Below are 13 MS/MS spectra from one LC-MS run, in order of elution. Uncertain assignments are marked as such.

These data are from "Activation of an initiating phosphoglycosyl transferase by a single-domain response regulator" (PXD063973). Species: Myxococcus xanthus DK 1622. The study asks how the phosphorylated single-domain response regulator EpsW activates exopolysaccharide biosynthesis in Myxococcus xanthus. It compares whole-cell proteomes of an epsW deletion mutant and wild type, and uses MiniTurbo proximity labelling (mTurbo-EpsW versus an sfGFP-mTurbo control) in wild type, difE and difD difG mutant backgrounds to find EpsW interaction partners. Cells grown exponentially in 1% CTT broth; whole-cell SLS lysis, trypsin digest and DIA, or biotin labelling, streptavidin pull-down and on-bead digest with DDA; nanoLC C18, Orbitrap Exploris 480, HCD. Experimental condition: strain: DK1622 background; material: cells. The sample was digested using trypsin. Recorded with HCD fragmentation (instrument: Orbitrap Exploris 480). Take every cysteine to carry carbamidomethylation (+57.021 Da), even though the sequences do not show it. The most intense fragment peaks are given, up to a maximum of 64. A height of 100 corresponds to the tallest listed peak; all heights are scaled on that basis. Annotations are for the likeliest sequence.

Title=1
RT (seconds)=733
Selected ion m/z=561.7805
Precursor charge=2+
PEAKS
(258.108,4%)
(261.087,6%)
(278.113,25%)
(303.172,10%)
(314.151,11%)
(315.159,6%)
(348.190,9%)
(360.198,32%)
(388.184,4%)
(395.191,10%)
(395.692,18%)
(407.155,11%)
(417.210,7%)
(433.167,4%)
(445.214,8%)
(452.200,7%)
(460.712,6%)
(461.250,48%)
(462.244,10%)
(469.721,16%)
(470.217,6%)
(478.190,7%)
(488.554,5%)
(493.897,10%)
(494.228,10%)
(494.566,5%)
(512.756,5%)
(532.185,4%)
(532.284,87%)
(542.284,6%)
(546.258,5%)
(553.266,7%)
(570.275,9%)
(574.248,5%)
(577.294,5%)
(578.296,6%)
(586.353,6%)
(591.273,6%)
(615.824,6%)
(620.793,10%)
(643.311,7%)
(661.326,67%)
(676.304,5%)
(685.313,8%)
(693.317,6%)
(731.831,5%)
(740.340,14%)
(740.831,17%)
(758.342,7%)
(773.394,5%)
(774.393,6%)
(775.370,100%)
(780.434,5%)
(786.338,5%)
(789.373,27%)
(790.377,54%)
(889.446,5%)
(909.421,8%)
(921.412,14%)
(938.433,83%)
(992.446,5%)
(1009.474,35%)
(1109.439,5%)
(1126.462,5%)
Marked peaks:
ion	m/z
int. YN	278.113
y_3	303.172
b_3	348.190
y_4	360.198
y_8(2+)	388.184
int. YNE	407.155
b_4-NH3	445.214
y_9-H2O(2+)	460.712
y_5	461.250
y_9(2+)	469.721
int. AYNE	478.190
y_6	532.284
precursor-NH3(2+)	553.266
b_5-NH3	574.248
b_5	591.273
y_7-H2O	643.311
y_7	661.326
y_8-NH3	758.342
y_8	775.370
y_9-NH3	921.412
y_9	938.433
y_10-NH3	992.446
y_10	1009.474
Rank 1: LAYNEATGGAR
Assignment confidence: 99%
Protein: Rhs element Vgr family protein (MXAN_5573, Q1D0W1) | Order taken from the database: G9-R11

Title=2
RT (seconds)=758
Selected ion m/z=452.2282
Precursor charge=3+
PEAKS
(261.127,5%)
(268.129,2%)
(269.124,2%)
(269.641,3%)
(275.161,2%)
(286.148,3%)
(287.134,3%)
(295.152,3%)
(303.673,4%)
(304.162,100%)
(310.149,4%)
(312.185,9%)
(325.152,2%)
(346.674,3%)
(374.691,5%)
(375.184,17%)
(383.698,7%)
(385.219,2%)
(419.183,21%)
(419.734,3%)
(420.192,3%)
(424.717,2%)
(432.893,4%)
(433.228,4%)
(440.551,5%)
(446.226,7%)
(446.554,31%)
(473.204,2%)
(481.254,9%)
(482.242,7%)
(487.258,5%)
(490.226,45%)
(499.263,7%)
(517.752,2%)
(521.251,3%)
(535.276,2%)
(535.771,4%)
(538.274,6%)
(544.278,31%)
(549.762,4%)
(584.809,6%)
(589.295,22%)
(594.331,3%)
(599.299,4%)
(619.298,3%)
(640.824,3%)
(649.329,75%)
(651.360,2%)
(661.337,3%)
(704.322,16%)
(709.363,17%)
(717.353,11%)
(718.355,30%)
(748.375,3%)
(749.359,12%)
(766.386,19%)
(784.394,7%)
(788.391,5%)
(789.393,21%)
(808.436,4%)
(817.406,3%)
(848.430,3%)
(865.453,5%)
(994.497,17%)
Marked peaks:
ion	m/z
b_5-NH3(2+)	261.127
b_3	268.129
b_5(2+)	269.641
y_2-H2O	286.148
y_2-NH3	287.134
y_5(2+)	295.152
y_2	304.162
int. Q(-nh3)VN	325.152
b_7-H2O(2+)	374.691
b_7-NH3(2+)	375.184
b_7(2+)	383.698
int. RID	385.219
b_8-NH3(2+)	424.717
b_8(2+)	433.228
precursor-H2O(3+)	446.226
precursor-NH3(3+)	446.554
y_4-NH3	473.204
int. Q(-nh3)VNR	481.254
y_8(2+)	487.258
y_4	490.226
int. NRID	499.263
b_10-NH3(2+)	517.752
b_5-NH3	521.251
y_9-H2O(2+)	535.276
y_9-NH3(2+)	535.771
b_5	538.274
y_9(2+)	544.278
y_10-H2O(2+)	584.809
y_5	589.295
y_11(2+)	649.329
b_6	651.360
y_6	704.322
b_7-H2O	748.375
b_7-NH3	749.359
b_7	766.386
y_7	817.406
b_8-NH3	848.430
b_8	865.453
Rank 1: GQ(-nh3)VNRIDVADER
Assignment confidence: 70%

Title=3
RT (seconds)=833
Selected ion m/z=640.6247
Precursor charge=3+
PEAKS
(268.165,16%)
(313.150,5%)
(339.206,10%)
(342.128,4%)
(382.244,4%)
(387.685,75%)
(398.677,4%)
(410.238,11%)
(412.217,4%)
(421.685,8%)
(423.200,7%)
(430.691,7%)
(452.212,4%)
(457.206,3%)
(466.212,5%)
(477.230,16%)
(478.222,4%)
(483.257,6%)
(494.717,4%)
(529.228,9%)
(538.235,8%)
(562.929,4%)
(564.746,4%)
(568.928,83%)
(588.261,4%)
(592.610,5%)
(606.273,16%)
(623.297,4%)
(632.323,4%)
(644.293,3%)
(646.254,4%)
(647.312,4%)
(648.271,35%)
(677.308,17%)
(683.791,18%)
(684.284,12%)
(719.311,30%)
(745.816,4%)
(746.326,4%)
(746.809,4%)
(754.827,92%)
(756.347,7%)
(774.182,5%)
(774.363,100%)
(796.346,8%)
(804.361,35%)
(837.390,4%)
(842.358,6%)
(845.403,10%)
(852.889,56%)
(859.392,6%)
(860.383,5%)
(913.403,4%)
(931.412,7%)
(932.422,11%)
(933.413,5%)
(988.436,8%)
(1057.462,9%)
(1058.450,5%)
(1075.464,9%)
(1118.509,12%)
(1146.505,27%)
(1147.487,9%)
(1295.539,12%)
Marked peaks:
ion	m/z
int. APV	268.165
b_4	313.150
int. APVA	339.206
y_8(2+)	387.685
int. PVAAA	410.238
b_5	412.217
y_9(2+)	423.200
y_5	477.230
b_6	483.257
y_18(3+)	568.928
y_6-H2O	588.261
y_19(3+)	592.610
y_6	606.273
y_13(2+)	648.271
y_7	677.308
y_14(2+)	683.791
y_15(2+)	719.311
y_16-H2O(2+)	745.816
y_16(2+)	754.827
y_8-H2O	756.347
y_8	774.363
y_17(2+)	804.361
y_9	845.403
y_18(2+)	852.889
b_10	859.392
b_11	988.436
b_12-H2O	1057.462
b_12	1075.464
a_13	1118.509
b_13	1146.505
y_13	1295.539
Rank 1: SGAPVAAAPDESAPAEGGSEK + a sodium ion in place of a proton (+21.982 Da) (site open)
Assignment confidence: 90%
Protein: Protein RecA (recA, Q1DCH8)

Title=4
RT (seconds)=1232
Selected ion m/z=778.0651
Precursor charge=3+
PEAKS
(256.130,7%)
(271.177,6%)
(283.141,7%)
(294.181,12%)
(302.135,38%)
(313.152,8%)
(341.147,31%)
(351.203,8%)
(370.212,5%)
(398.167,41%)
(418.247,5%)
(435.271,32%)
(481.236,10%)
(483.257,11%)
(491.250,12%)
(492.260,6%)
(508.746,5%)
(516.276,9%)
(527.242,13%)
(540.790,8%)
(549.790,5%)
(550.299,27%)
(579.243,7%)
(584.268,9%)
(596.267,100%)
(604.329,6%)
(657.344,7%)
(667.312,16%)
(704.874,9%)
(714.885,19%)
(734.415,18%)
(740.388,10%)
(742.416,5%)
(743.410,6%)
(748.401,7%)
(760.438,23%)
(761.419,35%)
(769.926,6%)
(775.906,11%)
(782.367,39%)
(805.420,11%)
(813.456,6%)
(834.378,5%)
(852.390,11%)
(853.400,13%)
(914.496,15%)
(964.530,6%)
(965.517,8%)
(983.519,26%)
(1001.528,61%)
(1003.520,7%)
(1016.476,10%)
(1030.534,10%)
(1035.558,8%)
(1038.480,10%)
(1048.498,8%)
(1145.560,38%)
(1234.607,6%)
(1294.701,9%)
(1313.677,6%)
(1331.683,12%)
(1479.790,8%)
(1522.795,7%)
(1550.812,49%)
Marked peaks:
ion	m/z
int. PTG	256.130
int. GPQ	283.141
int. PPV	294.181
y_3	302.135
b_4-H2O	313.152
int. PQD	341.147
int. PPVG	351.203
int. GPQD	398.167
int. PTGPQ	481.236
b_11-H2O(2+)	492.260
b_6	516.276
y_5	527.242
b_12-H2O(2+)	540.790
b_12(2+)	549.790
y_6	584.268
int. PTGPQD	596.267
y_7-H2O	667.312
b_16(2+)	704.874
b_17(2+)	740.388
b_18(2+)	775.906
y_8	782.367
b_9	813.456
y_9	853.400
b_10	914.496
b_11-H2O	983.519
b_11	1001.528
y_12	1038.480
y_14	1234.607
b_14	1294.701
y_15	1331.683
b_17	1479.790
b_18	1550.812
Rank 1: ASTAGKPSLTSPPVGGAAPTGPQDPA
Assignment confidence: 90%
Protein: Uncharacterized protein (MXAN_7390, Q1CVS6) | Order taken from the database: A1-K6, P7-L9, P13-V14, P19-T20, P22-Q23, D24-A26

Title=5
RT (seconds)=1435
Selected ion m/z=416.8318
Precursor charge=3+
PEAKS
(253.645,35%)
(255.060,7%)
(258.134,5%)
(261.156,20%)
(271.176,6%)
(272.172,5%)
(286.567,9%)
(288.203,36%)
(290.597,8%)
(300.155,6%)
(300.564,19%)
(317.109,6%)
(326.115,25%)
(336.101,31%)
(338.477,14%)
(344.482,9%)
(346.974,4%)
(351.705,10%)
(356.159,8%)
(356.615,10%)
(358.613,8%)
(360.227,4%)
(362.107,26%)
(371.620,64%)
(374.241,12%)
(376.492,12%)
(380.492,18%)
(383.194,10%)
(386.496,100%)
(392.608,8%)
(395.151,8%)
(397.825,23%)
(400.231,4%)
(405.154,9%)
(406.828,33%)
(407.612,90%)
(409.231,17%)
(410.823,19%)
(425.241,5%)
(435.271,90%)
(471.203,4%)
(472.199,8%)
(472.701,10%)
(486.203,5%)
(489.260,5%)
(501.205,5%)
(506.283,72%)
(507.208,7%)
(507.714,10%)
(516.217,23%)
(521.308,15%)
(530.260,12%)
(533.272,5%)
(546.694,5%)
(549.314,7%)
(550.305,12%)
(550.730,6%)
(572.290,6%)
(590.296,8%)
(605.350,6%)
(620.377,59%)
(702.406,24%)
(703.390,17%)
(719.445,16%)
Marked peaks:
ion	m/z
y_2-NH3	271.176
y_2	288.203
y_8(3+)	344.482
y_9(3+)	397.825
precursor-H2O(3+)	410.823
y_3	435.271
y_7(2+)	472.701
y_8-H2O(2+)	507.208
y_8-NH3(2+)	507.714
y_8(2+)	516.217
Rank 1: GCSPCVDFLR with a calcium ion in place of two protons (+37.947 Da); the site is not settled
Assignment confidence: 40%

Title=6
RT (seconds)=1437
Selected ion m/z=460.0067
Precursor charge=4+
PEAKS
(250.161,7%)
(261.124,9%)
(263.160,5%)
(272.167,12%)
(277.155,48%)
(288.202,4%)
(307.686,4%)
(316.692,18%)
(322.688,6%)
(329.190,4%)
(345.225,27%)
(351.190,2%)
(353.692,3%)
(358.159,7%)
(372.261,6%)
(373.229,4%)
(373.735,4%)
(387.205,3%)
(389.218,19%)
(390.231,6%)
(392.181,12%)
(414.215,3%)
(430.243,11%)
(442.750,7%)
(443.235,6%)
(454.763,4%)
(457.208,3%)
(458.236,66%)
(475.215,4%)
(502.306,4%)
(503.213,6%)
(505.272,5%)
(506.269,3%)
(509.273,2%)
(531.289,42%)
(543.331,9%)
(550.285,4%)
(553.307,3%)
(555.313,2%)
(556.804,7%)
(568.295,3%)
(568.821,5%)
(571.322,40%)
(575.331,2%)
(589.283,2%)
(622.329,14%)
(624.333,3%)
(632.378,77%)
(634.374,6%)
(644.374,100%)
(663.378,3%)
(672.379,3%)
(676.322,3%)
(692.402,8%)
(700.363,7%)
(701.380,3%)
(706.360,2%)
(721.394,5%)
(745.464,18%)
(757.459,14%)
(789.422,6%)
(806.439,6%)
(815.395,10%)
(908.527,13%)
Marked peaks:
ion	m/z
int. PY	261.124
b_5-H2O(2+)	277.155
y_5(2+)	316.692
b_3	329.190
int. LED	358.159
y_3	372.261
y_6(2+)	373.229
y_6(2+) iso1	373.735
int. PYK	389.218
int. DLY	392.181
a_4	430.243
y_7(2+)	454.763
b_4	458.236
int. LPYK	502.306
b_5-H2O	553.307
y_9(2+)	568.821
b_5	571.322
y_10-H2O(2+)	624.333
y_5	632.378
b_6	700.363
y_6	745.464
b_7	815.395
y_7	908.527
Rank 1: ARTELEDLYLPYKPK picked at isotope +1
Assignment confidence: 90%
Protein: S1 RNA binding domain protein (MXAN_1391, Q1DCH5) | Order taken from the database: A1-T3, P11-Y12, K13-K15

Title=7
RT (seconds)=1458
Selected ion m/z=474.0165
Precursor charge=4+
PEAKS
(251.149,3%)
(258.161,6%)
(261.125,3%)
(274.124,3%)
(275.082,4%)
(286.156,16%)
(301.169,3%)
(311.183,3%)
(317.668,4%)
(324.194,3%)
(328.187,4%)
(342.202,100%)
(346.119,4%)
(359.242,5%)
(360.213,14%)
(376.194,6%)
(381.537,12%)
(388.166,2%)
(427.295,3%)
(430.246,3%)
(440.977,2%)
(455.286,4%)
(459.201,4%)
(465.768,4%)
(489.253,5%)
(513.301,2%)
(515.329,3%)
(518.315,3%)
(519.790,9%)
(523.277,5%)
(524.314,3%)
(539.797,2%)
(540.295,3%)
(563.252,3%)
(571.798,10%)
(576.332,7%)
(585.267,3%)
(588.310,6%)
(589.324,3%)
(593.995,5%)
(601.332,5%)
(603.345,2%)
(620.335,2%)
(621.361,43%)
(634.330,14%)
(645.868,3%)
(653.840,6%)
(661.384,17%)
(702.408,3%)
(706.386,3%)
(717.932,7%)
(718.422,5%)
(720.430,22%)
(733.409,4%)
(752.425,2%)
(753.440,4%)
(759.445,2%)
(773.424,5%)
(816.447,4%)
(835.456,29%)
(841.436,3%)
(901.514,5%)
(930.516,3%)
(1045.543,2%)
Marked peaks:
ion	m/z
b_2	274.124
y_8(3+)	301.169
y_3	359.242
b_3	388.166
b_4	459.201
y_5	515.329
y_9(2+)	519.790
y_10(2+)	576.332
y_16(3+)	593.995
y_12(2+)	661.384
y_13(2+)	717.932
y_14(2+)	753.440
y_7	773.424
y_8	901.514
Rank 1: LCNALGILHKEEGVALR
Assignment confidence: 99%
Protein: Alkyl hydroperoxide reductase C (ahpC, Q1DC07) | Order taken from the database: G6-I7, G13-V14, A15-R17

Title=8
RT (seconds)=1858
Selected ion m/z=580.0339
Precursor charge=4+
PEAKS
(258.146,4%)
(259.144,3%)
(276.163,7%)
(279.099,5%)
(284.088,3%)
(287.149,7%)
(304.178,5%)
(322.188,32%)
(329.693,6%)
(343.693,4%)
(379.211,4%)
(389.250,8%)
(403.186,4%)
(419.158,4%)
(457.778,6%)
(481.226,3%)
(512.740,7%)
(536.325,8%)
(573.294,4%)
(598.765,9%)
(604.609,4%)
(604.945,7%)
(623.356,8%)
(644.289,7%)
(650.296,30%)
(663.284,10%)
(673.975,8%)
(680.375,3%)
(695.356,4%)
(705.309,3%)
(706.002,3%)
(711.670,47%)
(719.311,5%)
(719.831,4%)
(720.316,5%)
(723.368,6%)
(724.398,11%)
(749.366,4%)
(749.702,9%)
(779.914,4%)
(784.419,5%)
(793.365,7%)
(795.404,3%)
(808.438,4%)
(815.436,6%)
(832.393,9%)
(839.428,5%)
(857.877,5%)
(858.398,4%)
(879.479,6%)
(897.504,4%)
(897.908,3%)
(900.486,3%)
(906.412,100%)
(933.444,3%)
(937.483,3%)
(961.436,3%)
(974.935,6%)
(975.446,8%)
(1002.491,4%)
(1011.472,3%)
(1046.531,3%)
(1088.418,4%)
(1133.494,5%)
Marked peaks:
ion	m/z
y_2-NH3	259.144
y_2	276.163
int. YD	279.099
int. LAH	322.188
y_3	389.250
y_4	536.325
y_10(2+)	598.765
y_5	623.356
y_16(3+)	650.296
y_11(2+)	663.284
y_17(3+)	673.975
y_18(3+)	711.670
y_12(2+)	719.831
y_6	724.398
y_19(3+)	749.366
y_19(3+) iso1	749.702
y_13(2+)	793.365
y_7	839.428
y_14(2+)	857.877
b_8	879.479
y_15-NH3(2+)	897.908
y_15(2+)	906.412
y_16(2+)	974.935
y_8	1002.491
Rank 1: AILAHPEFIEGDYDTSFLTR with a sodium ion in place of a proton (+21.982 Da); the site is not settled
Assignment confidence: 90%
Protein: Propionyl-CoA carboxylase, alpha subunit (pccA, Q1DDA2)

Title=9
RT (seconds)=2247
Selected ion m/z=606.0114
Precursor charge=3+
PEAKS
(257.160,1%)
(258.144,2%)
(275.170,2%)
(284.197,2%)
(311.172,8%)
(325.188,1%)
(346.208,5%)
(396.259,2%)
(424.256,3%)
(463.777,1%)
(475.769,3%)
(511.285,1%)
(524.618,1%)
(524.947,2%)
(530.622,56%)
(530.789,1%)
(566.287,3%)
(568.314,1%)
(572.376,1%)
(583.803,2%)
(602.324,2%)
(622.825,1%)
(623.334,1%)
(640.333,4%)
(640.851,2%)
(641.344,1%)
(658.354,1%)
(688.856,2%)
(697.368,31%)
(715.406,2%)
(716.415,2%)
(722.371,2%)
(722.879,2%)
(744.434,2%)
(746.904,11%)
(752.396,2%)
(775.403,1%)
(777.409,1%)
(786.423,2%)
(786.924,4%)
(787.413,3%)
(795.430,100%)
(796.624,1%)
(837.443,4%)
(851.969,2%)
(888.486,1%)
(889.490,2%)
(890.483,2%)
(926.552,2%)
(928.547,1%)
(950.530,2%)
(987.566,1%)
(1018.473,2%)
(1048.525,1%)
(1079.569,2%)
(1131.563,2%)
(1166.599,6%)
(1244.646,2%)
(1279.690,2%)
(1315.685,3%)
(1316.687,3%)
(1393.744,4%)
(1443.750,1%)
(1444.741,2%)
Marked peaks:
ion	m/z
y_2-H2O	257.160
y_2-NH3	258.144
y_2	275.170
int. PVN	311.172
y_3	346.208
int. IPVN	424.256
y_9(2+)	475.769
int. PVNLS	511.285
y_15(3+)	530.622
y_16(3+)	568.314
y_5	572.376
y_11(2+)	583.803
int. PVNLSE	640.333
y_13-NH3(2+)	688.856
y_13(2+)	697.368
y_14(2+)	746.904
y_15-H2O(2+)	786.423
y_15-NH3(2+)	786.924
y_15(2+)	795.430
y_8	837.443
y_16(2+)	851.969
y_9	950.530
y_10	1079.569
y_11	1166.599
b_12	1244.646
y_12	1279.690
y_13	1393.744
Rank 1: IIPVNLSELGGELIAQK and a sodium ion in place of a proton (+21.982 Da), position not fixed by the fragments
Assignment confidence: 90%
Protein: TIGR00266 family protein (MXAN_0412, Q1DF90)

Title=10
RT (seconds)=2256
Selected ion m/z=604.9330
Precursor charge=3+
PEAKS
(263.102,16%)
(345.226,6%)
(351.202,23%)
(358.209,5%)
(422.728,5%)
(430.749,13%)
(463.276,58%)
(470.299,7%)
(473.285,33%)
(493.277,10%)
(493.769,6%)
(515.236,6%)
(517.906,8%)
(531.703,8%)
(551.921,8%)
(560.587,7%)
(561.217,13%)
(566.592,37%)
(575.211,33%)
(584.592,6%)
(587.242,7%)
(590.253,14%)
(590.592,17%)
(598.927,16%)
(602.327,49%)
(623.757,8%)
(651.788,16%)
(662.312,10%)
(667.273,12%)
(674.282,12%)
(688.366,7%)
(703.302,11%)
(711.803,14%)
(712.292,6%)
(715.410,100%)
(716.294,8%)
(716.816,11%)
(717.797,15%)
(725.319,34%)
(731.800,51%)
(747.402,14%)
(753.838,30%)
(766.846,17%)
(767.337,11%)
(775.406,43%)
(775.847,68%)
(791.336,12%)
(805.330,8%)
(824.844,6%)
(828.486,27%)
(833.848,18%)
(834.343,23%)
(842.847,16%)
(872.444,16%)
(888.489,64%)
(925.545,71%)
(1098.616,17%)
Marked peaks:
ion	m/z
b_2	263.102
y_3	351.202
y_9(2+)	515.236
y_14(3+)	566.592
precursor-H2O(3+)	598.927
y_11(2+)	651.788
y_12-NH3(2+)	716.816
y_12(2+)	725.319
y_13-H2O(2+)	766.846
y_13-NH3(2+)	767.337
y_13(2+)	775.847
Rank 1: DFTFICPTEIAEFGK with a calcium ion in place of two protons (+37.947 Da) (unlocalised)
Assignment confidence: 35%

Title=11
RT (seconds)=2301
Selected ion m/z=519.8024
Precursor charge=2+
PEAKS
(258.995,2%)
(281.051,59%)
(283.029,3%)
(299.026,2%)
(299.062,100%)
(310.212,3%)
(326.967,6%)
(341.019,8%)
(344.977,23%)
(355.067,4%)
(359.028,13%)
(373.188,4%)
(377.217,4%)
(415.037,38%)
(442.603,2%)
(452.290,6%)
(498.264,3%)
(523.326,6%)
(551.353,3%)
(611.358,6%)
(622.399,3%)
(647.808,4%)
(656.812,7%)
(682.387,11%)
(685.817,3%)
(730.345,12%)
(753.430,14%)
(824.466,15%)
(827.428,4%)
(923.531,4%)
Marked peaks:
ion	m/z
b_4	373.188
b_7	682.387
b_8	753.430
b_9	824.466
b_10	923.531
Rank 1: APGFPVLAAVP
Assignment confidence: 85%
Protein: NADH-quinone oxidoreductase subunit D (nuoD, Q1D8S7) | Order taken from the database: A1-F4, P5-L7

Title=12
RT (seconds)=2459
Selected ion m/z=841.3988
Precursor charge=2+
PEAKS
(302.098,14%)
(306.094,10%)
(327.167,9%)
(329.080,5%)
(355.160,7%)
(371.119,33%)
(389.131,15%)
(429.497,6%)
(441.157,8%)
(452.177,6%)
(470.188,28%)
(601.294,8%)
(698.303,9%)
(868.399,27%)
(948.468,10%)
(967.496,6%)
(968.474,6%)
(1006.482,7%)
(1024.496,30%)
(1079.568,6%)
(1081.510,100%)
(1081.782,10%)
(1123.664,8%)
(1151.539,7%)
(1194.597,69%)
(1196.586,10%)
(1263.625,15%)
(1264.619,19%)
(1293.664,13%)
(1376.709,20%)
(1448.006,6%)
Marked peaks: -
Rank 1: unidentified

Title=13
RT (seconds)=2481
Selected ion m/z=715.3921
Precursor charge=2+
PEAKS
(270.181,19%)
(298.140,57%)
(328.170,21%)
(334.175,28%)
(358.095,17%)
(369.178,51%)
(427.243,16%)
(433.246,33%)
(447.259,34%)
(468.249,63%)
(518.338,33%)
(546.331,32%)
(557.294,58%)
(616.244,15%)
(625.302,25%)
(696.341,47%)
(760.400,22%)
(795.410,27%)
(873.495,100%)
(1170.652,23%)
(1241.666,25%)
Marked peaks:
ion	m/z
b_3	270.181
int. PEA	298.140
int. PMV	328.170
int. GIY	334.175
int. PEAA	369.178
b_4	433.246
int. GIYL	447.259
int. PEAAV	468.249
a_5	518.338
b_5	546.331
y_6	557.294
int. PMVPEA	625.302
b_8	873.495
b_12	1241.666
Rank 1: VGIYLPMVPEAAVA
Assignment confidence: 90%
Protein: Acetyl-coenzyme A synthetase (acsA, Q1D984) | Order taken from the database: V1-I3, P6-V8, P9-A12, V13-A14